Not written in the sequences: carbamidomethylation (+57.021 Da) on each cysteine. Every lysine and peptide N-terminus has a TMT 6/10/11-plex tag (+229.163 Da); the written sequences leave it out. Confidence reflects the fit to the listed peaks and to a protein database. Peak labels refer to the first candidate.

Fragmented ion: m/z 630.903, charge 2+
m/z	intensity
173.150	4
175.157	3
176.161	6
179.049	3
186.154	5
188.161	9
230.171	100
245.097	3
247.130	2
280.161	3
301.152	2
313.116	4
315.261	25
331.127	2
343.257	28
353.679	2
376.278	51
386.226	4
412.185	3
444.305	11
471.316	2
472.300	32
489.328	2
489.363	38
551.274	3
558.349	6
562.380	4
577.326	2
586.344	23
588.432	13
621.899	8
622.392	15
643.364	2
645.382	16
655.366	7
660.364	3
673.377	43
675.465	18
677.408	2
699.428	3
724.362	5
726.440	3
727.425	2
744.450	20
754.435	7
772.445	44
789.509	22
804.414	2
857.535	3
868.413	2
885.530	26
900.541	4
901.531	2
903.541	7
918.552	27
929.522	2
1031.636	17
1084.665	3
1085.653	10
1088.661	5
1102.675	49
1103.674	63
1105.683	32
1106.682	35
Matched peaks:
ion	m/z
whole tag	230.171
y1	376.278
b5	772.445
b4	673.377
y2	489.363
b2	472.300
b1	343.257
y6	918.552
b6	885.530
a1	315.261
b3	586.344
y5	789.509
a5	744.450
y4	675.465
a4	645.382
parent-17^2	622.392
y3	588.432
a2	444.305
parent-18^2	621.899
b5-18	754.435
b4-18	655.366
a3	558.349
y6-18	900.541
ENS-18 internal	313.116
a6	857.535
ENS internal	331.127
NSV internal	301.152
y6-17	901.531
Suggested sequence: LENSVIK
Conf.: 99%
Lower-ranked matches: -
Molecular formula: C51[13C]8H103N11[15N]2O16
Monoisotopic mass: 1259.7855 Da
Matched intensity: 66%
Bond coverage: 6 of 6
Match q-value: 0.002
Source protein: Ribose-phosphate pyrophosphokinase (prs, B8FY56)
Position in protein: 261-267
Taxon: Desulfitobacterium hafniense
Neutral mass: 1259.791 Da
Residues the ladder does not order: none

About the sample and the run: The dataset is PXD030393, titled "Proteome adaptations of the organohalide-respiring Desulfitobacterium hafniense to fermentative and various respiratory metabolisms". Origin (species): Desulfitobacterium hafniense DCB-2. Conditions of this sample: strain: DCB-2; material: cells; extract: OFF-Gel peptide fraction; fraction: 06. Proteins were subjected to digestion with trypsin. Recorded with HCD fragmentation (instrument: Orbitrap Fusion Lumos).